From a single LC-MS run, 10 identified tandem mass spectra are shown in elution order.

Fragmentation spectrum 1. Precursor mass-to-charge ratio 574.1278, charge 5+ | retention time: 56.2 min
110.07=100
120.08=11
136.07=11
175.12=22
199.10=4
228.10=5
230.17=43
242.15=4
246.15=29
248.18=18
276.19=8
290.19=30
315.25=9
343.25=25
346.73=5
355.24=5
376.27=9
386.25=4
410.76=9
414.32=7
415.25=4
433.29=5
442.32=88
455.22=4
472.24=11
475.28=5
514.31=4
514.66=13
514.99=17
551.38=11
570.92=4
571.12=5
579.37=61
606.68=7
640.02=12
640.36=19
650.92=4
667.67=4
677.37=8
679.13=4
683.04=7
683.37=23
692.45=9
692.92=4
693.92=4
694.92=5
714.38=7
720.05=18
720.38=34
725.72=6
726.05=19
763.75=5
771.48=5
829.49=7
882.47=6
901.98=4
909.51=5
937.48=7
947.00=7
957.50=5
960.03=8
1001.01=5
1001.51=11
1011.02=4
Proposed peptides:
- [TMT6plex]-IVHLQETC[Carbamidomethyl]DLEK[TMT6plex]IK[TMT6plex]PEAR | 99%
Elemental formula: C118[13C]12H219N30[15N]3O36S
Error: -11.4 ppm
From protein: Neurolysin, mitochondrial (Nln, Q91YP2)
Marked peaks: 110.07 H immonium, 175.12 y1, 230.17 whole tag, 242.15 int. LQ, 246.15 y2, 290.19 b3++, 315.25 a1, 343.25 b1, 346.73 b4++, 410.76 b5++, 414.32 a2, 442.32 b2, 455.22 y4-NH3, 472.24 y4, 475.28 b6++, 514.66 y9+++, 514.99 y9+++ 13C, 551.38 a3, 579.37 b3, 640.02 y12+++, 640.36 y12+++ 13C, 683.04 y13+++, 692.45 b4, 725.72 y14+++, 771.48 y9++, 829.49 y5

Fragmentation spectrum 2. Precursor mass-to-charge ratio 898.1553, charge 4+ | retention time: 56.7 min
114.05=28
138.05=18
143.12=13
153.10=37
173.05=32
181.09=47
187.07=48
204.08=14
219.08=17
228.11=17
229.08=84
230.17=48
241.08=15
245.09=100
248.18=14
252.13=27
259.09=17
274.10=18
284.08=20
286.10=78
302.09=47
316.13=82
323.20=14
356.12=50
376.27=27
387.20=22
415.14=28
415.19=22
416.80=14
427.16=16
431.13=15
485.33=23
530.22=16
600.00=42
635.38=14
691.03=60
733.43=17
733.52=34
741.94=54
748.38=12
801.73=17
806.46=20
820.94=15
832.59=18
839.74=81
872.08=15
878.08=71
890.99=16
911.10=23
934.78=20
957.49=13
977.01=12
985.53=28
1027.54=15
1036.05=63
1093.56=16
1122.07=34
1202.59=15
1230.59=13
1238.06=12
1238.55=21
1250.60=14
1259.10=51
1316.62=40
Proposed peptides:
- [Acetyl]-ADGEEPM[Oxidation]AVDGGC[Carbamidomethyl]GDTGDWEGRWNHVK[TMT6plex]K[TMT6plex] | 99%
Elemental formula: C146[13C]8H231N41[15N]2O52S2
Error: -13.4 ppm
From protein: NEDD8-activating enzyme E1 catalytic subunit (Uba3, Q3TL72)
Marked peaks: 114.05 b1, 173.05 int. DG, 187.07 int. GE, 219.08 int. M[Oxidation]A, 229.08 b2, 230.17 whole tag, 241.08 int. EE-H2O, 245.09 int. PM[Oxidation], 259.09 int. EE, 274.10 int. GDT, 284.08 int. DGE-H2O, 286.10 b3, 302.09 int. DGE, 316.13 int. PM[Oxidation]A, 376.27 y1, 415.14 b4, 415.19 int. PM[Oxidation]AV, 416.80 y3++, 431.13 int. DGEE, 485.33 y4++, 530.22 int. PM[Oxidation]AVD, 600.00 y10+++, 635.38 y6++, 691.03 y13+++, 733.43 y8-NH3++, 733.52 y2, 741.94 y8++, 748.38 y15+++, 801.73 y16+++, 806.46 y9++, 832.59 y3, 839.74 y18+++, 878.08 y19+++, 890.99 y10-NH3++, 911.10 y20+++, 934.78 y21+++, 977.01 y12-NH3++, 985.53 y12++, 1027.54 y13-NH3++, 1036.05 y13++, 1093.56 y14++, 1122.07 y15++, 1230.59 y17++, 1250.60 y18-NH3++, 1259.10 y18++, 1316.62 y19++

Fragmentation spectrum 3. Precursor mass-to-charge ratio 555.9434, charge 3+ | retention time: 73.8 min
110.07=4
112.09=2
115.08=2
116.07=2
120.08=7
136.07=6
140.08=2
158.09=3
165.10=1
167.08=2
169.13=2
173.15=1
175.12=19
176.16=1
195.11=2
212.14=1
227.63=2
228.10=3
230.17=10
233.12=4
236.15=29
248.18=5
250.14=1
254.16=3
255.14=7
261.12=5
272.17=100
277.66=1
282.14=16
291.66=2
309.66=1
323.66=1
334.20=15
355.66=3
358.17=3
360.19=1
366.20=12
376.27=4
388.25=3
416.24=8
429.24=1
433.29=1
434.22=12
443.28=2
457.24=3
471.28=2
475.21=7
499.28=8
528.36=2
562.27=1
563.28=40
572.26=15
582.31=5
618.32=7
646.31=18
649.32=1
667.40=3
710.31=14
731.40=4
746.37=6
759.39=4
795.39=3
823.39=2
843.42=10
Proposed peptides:
- [TMT6plex]-WM[Oxidation]M[Oxidation]IPPYVDPR | 99%
Elemental formula: C74[13C]4H117N16[15N]O19S2
Error: -10.4 ppm
From protein: Protein PRRC2A (Prrc2a, Q7TSC1)
Marked peaks: 112.09 R-NH3 immonium, 136.07 Y immonium, 158.09 y1-NH3, 175.12 y1, 195.11 int. PP, 230.17 whole tag, 233.12 int. PY-CO, 254.16 y2-H2O, 255.14 y2-NH3, 261.12 int. PY, 272.17 y2, 358.17 int. PPY, 360.19 int. PYV, 388.25 a1, 416.24 b1, 457.24 int. PPYV, 475.21 int. PYVD, 499.28 b2-CH4SO, 563.28 b2, 572.26 int. PPYVD, 646.31 b3-CH4SO, 649.32 y5, 710.31 b3, 746.37 y6, 759.39 b4-CH4SO, 795.39 a4, 823.39 b4, 843.42 y7

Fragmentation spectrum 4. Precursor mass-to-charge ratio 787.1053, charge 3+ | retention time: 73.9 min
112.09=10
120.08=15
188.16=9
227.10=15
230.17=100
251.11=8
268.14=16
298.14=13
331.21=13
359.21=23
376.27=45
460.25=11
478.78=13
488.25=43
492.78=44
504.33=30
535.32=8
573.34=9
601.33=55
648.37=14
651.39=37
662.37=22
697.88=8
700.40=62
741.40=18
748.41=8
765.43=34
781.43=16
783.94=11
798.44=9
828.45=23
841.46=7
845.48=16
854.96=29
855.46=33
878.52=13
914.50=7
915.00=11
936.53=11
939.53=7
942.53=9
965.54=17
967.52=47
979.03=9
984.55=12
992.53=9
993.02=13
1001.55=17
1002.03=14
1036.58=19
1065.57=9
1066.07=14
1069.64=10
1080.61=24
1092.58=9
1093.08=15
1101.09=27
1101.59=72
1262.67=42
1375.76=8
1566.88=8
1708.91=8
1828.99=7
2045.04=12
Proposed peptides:
- [TMT6plex]-EELVQRIPEASLNFQK[TMT6plex] | 99%
Elemental formula: C100[13C]8H177N25[15N]2O31
Error: -15.8 ppm
From protein: Centrosomal protein of 170 kDa protein B (Cep170b, Q80U49)
Marked peaks: 112.09 R-NH3 immonium, 120.08 F immonium, 227.10 int. PE, 230.17 whole tag, 298.14 int. PEA, 331.21 a1, 359.21 b1, 376.27 y1, 460.25 a2, 488.25 b2, 492.78 b6++, 504.33 y2, 573.34 a3, 601.33 b3, 651.39 y3, 662.37 b9++, 697.88 b10++, 700.40 b4, 741.40 b11++, 748.41 y4-NH3, 765.43 y4, 781.43 prec-NH3+++, 828.45 b5, 854.96 b13++, 855.46 b13++ 13C, 878.52 y5, 936.53 y14++, 965.54 y6, 967.52 b6-NH3, 984.55 b6, 992.53 b15++, 993.02 b15++ 13C, 1036.58 y7, 1080.61 b7-NH3, 1262.67 y9, 1375.76 y10, 1708.91 b13

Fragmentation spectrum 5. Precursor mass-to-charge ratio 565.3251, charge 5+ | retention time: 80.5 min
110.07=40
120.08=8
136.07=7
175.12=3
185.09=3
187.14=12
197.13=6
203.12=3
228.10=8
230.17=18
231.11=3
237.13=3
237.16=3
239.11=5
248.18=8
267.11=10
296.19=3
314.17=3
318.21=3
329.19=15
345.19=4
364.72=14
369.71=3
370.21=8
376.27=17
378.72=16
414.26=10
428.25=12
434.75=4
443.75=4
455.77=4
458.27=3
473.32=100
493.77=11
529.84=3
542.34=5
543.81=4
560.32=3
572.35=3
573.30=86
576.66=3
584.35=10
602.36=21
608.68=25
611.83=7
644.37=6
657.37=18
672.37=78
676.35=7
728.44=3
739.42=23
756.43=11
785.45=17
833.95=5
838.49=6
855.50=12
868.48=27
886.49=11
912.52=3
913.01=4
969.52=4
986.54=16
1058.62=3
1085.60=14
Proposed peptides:
- [TMT6plex]-DLDVITIPSK[TMT6plex]DVVMVHEPK[TMT6plex] | 99%
Elemental formula: C119[13C]12H219N26[15N]3O36S
Error: -12.1 ppm
From protein: Kinesin-like protein KIF2A (Kif2a, P28740)
Marked peaks: 110.07 H immonium, 185.09 int. PS, 203.12 int. VM-CO, 230.17 whole tag, 231.11 int. VM, 237.13 int. VH, 237.16 y2++, 239.11 int. HE-CO, 267.11 int. HE, 314.17 int. DVV, 345.19 b1, 370.21 y4++, 376.27 y1, 458.27 b2, 473.32 y2, 542.34 int. PSK[TMT6plex], 560.32 int. SK[TMT6plex]D, 572.35 int. K[TMT6plex]DV, 573.30 b3, 584.35 y3-H2O, 602.36 y3, 608.68 y12+++, 644.37 a4, 657.37 int. PSK[TMT6plex]D, 672.37 b4, 739.42 y4, 756.43 int. PSK[TMT6plex]DV, 785.45 b5, 838.49 y5, 855.50 int. PSK[TMT6plex]DVV, 868.48 b6-H2O, 886.49 b6, 912.52 y12++, 913.01 y12++ 13C, 969.52 y6

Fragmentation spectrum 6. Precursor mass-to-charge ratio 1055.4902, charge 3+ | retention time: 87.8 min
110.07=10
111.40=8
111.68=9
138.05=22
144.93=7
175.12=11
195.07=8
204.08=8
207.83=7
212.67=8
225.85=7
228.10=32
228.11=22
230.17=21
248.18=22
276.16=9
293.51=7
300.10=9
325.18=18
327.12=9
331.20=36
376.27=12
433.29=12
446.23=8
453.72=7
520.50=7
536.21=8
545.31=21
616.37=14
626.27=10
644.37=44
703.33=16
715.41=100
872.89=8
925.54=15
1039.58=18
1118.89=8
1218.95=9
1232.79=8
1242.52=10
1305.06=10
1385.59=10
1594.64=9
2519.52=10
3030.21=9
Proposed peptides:
- [TMT6plex]-DISVAPLNADDQTLLEQM[Oxidation]M[Oxidation]DQEDGVR | 90%
Elemental formula: C127[13C]4H215N34[15N]O51S2
Error: -11.5 ppm
From protein: Solute carrier family 53 member 1 (Xpr1, Q9Z0U0)
Marked peaks: 175.12 y1, 230.17 whole tag, 325.18 int. PLN, 331.20 y3, 446.23 y4, 545.31 b3, 616.37 a4, 626.27 int. PLNADD, 644.37 b4, 703.33 y6, 715.41 b5, 925.54 b7, 1039.58 b8

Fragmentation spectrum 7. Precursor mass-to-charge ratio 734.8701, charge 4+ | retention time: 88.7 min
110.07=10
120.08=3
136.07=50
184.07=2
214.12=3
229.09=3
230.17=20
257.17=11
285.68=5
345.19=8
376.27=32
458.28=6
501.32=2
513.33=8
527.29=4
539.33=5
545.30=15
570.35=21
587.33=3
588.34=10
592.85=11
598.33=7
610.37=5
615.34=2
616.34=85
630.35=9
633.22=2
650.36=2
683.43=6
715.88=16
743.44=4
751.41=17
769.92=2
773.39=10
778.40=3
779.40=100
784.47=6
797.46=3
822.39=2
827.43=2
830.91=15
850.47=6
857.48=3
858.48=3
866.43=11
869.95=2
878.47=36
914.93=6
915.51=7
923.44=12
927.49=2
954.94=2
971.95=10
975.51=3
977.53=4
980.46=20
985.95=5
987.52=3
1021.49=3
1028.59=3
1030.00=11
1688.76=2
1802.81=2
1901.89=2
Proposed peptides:
- [TMT6plex]-DLSAYVVNNADDMDRIMTLGHK[TMT6plex] | 99%
Elemental formula: C120[13C]8H208N32[15N]2O40S2
Error: -14.4 ppm
From protein: Kinesin-like protein KIF3A (Kif3a, P28741)
Marked peaks: 110.07 H immonium, 136.07 Y immonium, 214.12 int. VN, 229.09 int. NN, 230.17 whole tag, 257.17 y2++, 285.68 y3++, 345.19 b1, 376.27 y1, 458.28 b2, 513.33 y2, 527.29 b3-H2O, 545.30 b3, 570.35 y3, 588.34 a4, 592.85 y8++, 598.33 b4-H2O, 616.34 b4, 650.36 y9++, 683.43 y4, 715.88 y10++, 751.41 a5, 773.39 y11++, 779.40 b5, 784.47 y5, 822.39 y12-NH3++, 830.91 y12++, 850.47 a6, 866.43 y13++, 878.47 b6, 914.93 y14-NH3++, 915.51 y6, 923.44 y14++, 954.94 b15++, 971.95 y15-NH3++, 977.53 b7, 980.46 y15++, 1021.49 y16-NH3++, 1028.59 y7, 1030.00 y16++

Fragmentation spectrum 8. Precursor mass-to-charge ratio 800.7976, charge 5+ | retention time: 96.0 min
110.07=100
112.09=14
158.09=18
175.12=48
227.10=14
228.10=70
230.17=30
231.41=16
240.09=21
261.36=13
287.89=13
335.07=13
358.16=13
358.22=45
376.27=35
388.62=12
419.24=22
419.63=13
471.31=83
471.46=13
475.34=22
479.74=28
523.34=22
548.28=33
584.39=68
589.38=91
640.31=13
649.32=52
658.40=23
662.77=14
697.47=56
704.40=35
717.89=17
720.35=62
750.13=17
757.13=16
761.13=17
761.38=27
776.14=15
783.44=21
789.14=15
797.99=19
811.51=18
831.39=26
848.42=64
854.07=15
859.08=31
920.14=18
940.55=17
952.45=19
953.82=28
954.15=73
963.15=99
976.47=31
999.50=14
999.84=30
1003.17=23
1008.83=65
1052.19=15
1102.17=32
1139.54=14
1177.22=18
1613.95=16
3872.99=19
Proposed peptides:
- [TMT6plex]-QLILNEQLEDMRQELVRQYEEHQQATEMLR | 99%
Elemental formula: C167[13C]4H280N49[15N]O56S2
Error: -15.7 ppm
From protein: A-kinase anchor protein 9 (Akap9, Q70FJ1)
Marked peaks: 110.07 H immonium, 112.09 R-NH3 immonium, 158.09 y1-NH3, 175.12 y1, 230.17 whole tag, 358.16 int. LED, 358.22 b1, 419.24 y3, 471.31 b2, 479.74 y8-H2O++, 548.28 y4, 584.39 b3, 649.32 y5, 697.47 b4, 720.35 y6, 811.51 b5, 831.39 y7-NH3, 848.42 y7, 859.08 y20+++, 920.14 b20+++, 940.55 b6, 963.15 b21+++, 976.47 y8, 1008.83 b22+++, 1177.22 y28+++

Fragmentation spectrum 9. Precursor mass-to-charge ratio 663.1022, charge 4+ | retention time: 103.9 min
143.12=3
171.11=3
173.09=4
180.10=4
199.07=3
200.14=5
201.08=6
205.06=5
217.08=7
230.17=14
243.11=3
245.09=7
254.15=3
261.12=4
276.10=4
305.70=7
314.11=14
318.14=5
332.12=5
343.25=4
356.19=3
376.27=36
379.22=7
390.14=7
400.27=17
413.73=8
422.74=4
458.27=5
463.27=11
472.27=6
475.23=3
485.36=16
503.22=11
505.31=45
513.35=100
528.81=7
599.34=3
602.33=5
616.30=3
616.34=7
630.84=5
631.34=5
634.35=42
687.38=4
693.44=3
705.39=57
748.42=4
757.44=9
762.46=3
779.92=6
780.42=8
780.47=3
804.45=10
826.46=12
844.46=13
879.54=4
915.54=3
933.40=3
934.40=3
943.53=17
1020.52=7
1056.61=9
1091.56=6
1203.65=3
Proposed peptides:
- [TMT6plex]-LGIPM[Oxidation]SVLM[Oxidation]GANIASEVAEEK[TMT6plex] | 99%
Elemental formula: C109[13C]8H199N25[15N]2O37S2
Error: -14.1 ppm
From protein: Glycerol-3-phosphate dehydrogenase [NAD(+)], cytoplasmic (Gpd1, P13707)
Marked peaks: 143.12 int. GI-CO, 171.11 int. GI, 173.09 int. AE-CO, 199.07 int. SE-H2O, 201.08 int. AE, 205.06 int. M[Oxidation]G, 217.08 int. SE, 230.17 whole tag, 243.11 int. GAN, 245.09 int. PM[Oxidation], 261.12 int. LM[Oxidation], 276.10 int. M[Oxidation]GA, 314.11 int. PM[Oxidation]S-H2O, 318.14 int. LM[Oxidation]G, 332.12 int. PM[Oxidation]S, 343.25 b1, 356.19 int. GANI, 376.27 y1, 390.14 int. M[Oxidation]GAN, 400.27 b2, 485.36 a3, 505.31 y2, 513.35 b3, 616.34 y3-H2O, 634.35 y3, 687.38 y4-H2O, 693.44 b5-CH4SO, 705.39 y4, 757.44 b5, 780.47 b6-CH4SO, 804.45 y5, 826.46 b6-H2O, 844.46 b6, 879.54 b7-CH4SO, 915.54 a7, 943.53 b7, 1020.52 y7, 1056.61 b8, 1091.56 y8, 1203.65 b9

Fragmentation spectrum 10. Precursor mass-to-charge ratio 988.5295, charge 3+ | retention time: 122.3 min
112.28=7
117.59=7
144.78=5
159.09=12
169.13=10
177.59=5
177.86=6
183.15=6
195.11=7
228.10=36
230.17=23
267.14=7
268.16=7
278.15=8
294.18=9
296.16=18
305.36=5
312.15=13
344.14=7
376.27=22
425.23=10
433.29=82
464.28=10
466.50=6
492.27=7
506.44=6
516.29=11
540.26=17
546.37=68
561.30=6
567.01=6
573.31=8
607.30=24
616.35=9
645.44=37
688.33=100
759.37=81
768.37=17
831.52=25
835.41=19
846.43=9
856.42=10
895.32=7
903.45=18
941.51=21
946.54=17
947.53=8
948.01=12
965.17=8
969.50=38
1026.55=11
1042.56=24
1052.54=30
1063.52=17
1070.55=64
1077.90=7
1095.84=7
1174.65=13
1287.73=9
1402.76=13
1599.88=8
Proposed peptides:
- [TMT6plex]-TGQGDAPLTPPTPVDLDLDWVLGK[TMT6plex] | 99%
Elemental formula: C129[13C]8H217N29[15N]2O41
Error: -13.2 ppm
From protein: Phosphoribosylformylglycinamidine synthase (Pfas, Q5SUR0)
Marked peaks: 159.09 W immonium, 195.11 int. PP, 230.17 whole tag, 278.15 int. TPP-H2O, 296.16 int. TPP, 312.15 int. PVD, 344.14 int. DLD, 376.27 y1, 425.23 int. PVDL, 433.29 y2, 492.27 int. PPTPV, 516.29 b3, 540.26 int. PVDLD, 546.37 y3, 573.31 b4, 607.30 int. PPTPVD, 645.44 y4, 688.33 b5, 759.37 b6, 831.52 y5, 856.42 b7, 941.51 a8, 946.54 y6, 969.50 b8, 1042.56 a9, 1052.54 b9-H2O, 1070.55 b9, 1174.65 y8, 1287.73 y9, 1402.76 y10

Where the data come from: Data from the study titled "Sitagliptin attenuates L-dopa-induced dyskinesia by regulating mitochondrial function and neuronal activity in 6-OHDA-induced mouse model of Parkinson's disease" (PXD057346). The specimen is from Mus musculus. Sample conditions: run type: fraction series; material: striatum; mixed conditions: vehicle + L-dopa and sitagliptin + L-dopa; fraction: fraction 07. enzyme=trypsin. Precursors were fragmented using HCD; instrument: Orbitrap Exploris 240.